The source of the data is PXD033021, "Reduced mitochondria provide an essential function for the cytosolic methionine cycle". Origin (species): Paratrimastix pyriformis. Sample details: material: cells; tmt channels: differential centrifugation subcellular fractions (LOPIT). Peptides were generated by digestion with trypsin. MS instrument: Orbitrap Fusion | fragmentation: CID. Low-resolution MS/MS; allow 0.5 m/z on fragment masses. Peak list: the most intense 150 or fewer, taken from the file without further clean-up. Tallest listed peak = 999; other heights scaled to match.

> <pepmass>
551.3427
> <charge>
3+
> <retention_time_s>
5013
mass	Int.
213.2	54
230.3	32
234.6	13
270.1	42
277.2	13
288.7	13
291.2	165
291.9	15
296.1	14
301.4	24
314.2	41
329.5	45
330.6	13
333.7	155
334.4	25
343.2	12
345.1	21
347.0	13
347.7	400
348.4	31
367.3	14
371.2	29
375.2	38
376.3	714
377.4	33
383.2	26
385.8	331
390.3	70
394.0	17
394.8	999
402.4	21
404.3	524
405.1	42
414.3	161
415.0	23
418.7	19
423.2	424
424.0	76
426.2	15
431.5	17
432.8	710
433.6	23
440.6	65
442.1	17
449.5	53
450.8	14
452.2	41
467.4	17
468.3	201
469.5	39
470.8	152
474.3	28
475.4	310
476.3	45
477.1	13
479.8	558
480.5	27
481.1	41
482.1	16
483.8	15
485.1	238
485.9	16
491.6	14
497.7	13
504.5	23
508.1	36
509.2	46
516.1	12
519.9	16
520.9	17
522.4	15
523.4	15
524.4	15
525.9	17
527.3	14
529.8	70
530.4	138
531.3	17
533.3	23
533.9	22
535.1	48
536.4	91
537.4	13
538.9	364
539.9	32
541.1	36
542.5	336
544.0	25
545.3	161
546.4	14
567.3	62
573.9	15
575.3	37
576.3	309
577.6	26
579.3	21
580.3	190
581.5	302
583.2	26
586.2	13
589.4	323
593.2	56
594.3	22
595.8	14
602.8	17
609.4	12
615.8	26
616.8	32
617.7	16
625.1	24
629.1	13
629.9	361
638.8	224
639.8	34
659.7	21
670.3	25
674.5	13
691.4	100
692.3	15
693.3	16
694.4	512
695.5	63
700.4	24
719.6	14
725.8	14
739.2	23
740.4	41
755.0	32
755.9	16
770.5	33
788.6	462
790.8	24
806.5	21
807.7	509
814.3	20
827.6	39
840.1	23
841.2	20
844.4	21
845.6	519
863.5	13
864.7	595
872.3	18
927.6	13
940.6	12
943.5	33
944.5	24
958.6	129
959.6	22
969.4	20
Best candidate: [TMT6plex]-THIILGPDTVK[TMT6plex] (near certain)
Calculated monoisotopic mass: 1651.0074 Da; Share of listed intensity explained: 69%; Backbone bonds with an ion: 9 of 10; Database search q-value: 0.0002; Taxon: Paratrimastix pyriformis; Observed mass: 1651.006 Da; Order not fixed by the main ion series: T1-H2
Annotation: 394.8 y(5)++, 376.3 y(1)+, 432.8 b(6)++, 864.7 b(6)+, 479.8 y(7)++, 404.3 b(5)++, 845.6 y(6)+, 694.4 b(4)+, 807.7 b(5)+, 788.6 y(5)+, 423.2 y(6)++, 347.7 b(4)++, 538.9 b(8)++, 589.4 b(9)++, 475.4 y(2)+, 576.3 y(3)+, 581.5 b(3)+, 638.8 b(10)++, 468.3 b(2)+, 580.3 b(9)-H2O++, 291.2 b(3)++, 414.3 y(6)-H2O++, 470.8 y(7)-H2O++, 958.6 y(7)+, 691.4 y(4)+, 536.4 y(8)++, 695.5 b(4)+ 13C, 476.3 y(2)+ 13C, 469.5 b(2)+ 13C, 377.4 y(1)+ 13C, 959.6 y(7)+ 13C, 692.3 y(4)+ 13C